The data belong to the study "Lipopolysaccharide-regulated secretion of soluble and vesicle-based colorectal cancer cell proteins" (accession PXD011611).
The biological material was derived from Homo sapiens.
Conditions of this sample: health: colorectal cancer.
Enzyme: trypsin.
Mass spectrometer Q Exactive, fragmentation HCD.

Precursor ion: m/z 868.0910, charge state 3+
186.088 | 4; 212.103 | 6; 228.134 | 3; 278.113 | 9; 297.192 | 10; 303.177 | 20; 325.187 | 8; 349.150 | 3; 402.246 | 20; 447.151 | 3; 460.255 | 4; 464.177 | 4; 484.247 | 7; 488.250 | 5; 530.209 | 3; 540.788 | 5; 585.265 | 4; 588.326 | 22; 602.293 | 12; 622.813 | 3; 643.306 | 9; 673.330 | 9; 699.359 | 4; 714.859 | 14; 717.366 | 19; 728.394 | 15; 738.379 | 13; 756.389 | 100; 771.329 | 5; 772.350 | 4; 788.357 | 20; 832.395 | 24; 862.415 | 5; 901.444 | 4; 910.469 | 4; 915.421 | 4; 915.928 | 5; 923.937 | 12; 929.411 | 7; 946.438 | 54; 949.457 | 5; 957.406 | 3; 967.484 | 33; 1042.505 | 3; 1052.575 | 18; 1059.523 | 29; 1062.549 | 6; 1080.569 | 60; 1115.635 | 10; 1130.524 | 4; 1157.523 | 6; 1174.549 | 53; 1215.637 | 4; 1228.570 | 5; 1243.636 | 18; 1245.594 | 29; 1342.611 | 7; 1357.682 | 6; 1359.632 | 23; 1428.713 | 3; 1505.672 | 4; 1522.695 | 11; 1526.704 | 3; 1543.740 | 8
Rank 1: EEDRIIPGGIYNADLNDEWVQR [99%]
Modified residues: none
Chemical formula: C113H172N32O39
Theoretical neutral mass: 2601.2459 Da
Share of listed intensity explained: 89%
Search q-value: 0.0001
Protein match: Cystatin-SN (CST1, P01037)
Precursor neutral mass: 2601.251 Da
What each peak is: 303.177 y2, 402.246 y3, 588.326 y4, 717.366 y5, 832.395 y6, 946.438 y7, 1059.523 y8, 1174.549 y9, 1245.594 y10, 1359.632 y11, 1522.695 y12, 923.937 y16^2, 643.306 b5, 756.389 b6, 910.469 b8, 967.484 b9, 484.247 b9^2, 1080.569 b10, 540.788 b10^2, 1243.636 b11, 1357.682 b12, 1428.713 b13, 714.859 b13^2, 1543.740 b14, 699.359 y5-H2O, 929.411 y7-NH3, 1042.505 y8-NH3, 1157.523 y9-NH3, 1228.570 y10-NH3, 1342.611 y11-NH3, 1505.672 y12-NH3, 915.421 y16-NH3^2, 738.379 b6-H2O, 1062.549 b10-H2O, 1526.704 b14-NH3, 728.394 a6, 1052.575 a10, 1215.637 a11, 862.415 parent-NH3^3, 186.088 int NA, 212.103 int PGG, 228.134 int LN, 278.113 int YN, 325.187 int IPGG, 349.150 int YNA, 464.177 int YNAD, 488.250 int PGGIY, 602.293 int PGGIYN, 915.928 y16-NH3^2 13C